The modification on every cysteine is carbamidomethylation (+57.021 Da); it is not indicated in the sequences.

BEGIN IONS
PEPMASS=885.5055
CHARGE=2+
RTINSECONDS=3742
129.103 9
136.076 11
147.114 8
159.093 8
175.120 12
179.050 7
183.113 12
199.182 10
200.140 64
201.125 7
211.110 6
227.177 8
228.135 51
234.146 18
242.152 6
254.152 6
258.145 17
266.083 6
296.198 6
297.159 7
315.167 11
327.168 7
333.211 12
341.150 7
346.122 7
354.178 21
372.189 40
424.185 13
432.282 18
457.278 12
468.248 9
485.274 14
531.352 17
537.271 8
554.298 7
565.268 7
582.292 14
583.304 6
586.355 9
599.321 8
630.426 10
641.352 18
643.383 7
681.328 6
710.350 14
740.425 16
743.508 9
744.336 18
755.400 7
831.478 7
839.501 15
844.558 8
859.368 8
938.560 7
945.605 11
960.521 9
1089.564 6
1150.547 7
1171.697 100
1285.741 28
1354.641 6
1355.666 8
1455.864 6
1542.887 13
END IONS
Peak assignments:
- 129.103: y1-18
- 147.114: y1
- 183.113: internal-IS-18
- 200.140: a2
- 201.125: internal-IS
- 211.110: b2-17
- 228.135: b2
- 234.146: y2
- 258.145: internal-ISG
- 297.159: b3-18
- 315.167: b3
- 333.211: y3
- 341.150: internal-NPE
- 354.178: b4-18
- 372.189: b4
- 432.282: y4
- 457.278: a5
- 468.248: b5-17
- 485.274: b5
- 531.352: y5
- 582.292: b6-17
- 586.355: y11^2+
- 599.321: b6
- 630.426: y6
- 641.352: internal-PETTLV
- 643.383: y12^2+
- 743.508: y7
- 844.558: y8
- 945.605: y9
- 1171.697: y11
- 1285.741: y12
- 1455.864: y14
- 1542.887: y15
Likeliest peptide: NISGLNPETTLVVVVSK
Reliability: 0.99
Formula: C78H136N20O26; Monoisotopic mass: 1768.9935 Da; Precursor error: +1.7 ppm; Explained intensity: 69%; Bond coverage: 14 of 16; Precursor neutral mass: 1768.996 Da

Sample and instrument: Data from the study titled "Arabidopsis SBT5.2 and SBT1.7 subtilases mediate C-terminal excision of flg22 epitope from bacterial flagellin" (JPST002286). Sample details: organism: Arabidopsis thaliana; strain: Columbia; material: submerged culture medium; genotype: wild type; medium: B5 liquid medium with 1% sucrose; extract: Lys-C/trypsin digest. Protease: trypsin. Instrument: Q Exactive; fragmentation: HCD.